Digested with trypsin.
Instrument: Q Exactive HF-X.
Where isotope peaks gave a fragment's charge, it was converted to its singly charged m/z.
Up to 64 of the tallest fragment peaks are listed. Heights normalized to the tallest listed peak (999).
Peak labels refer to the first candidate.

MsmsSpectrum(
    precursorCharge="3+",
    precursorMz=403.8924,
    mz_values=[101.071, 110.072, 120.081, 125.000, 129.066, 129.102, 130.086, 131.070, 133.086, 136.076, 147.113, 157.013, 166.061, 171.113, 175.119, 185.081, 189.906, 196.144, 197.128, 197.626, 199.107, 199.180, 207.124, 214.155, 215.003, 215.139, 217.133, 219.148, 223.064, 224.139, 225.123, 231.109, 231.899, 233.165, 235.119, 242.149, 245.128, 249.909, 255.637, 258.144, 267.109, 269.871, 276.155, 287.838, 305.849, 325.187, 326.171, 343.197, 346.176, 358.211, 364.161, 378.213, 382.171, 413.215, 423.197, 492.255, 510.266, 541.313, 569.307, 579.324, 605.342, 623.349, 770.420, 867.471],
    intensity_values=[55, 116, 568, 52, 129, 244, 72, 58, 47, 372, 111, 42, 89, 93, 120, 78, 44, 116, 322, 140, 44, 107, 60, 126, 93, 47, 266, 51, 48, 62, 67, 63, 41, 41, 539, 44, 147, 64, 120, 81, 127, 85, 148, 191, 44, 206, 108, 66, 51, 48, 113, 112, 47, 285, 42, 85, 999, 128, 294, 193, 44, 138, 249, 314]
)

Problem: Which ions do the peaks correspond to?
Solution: 101.071 (a1); 110.072 (immonium H); 120.081 (immonium F); 129.102 (y1-H2O); 130.086 (y1-NH3); 147.113 (y1); 171.113 (int. TP-CO); 197.128 (int. IT-H2O); 199.107 (int. TP); 207.124 (int. PH-CO); 214.155 (a2); 215.139 (int. IT); 217.133 (int. PF-CO); 224.139 (b2-H2O); 225.123 (b2-NH3); 235.119 (int. PH); 242.149 (b2); 245.128 (int. PF); 255.637 (y4++); 258.144 (y2-H2O); 267.109 (int. HE); 276.155 (y2); 325.187 (b3-H2O); 326.171 (b3-NH3); 343.197 (b3); 346.176 (int. TPF); 358.211 (int. PFL); 364.161 (int. PHE); 413.215 (y3); 492.255 (y4-H2O); 510.266 (y4); 569.307 (b5-H2O); 605.342 (y5-H2O); 623.349 (y5); 770.420 (y6); 867.471 (y7)

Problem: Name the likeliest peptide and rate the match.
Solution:
#1 QITPFLPHEK (confidence 0.99)

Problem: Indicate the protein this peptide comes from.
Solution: Fetuin-B (hrg.L, A0A1L8G9Z5), residues 445 to 454.

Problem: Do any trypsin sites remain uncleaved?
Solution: No.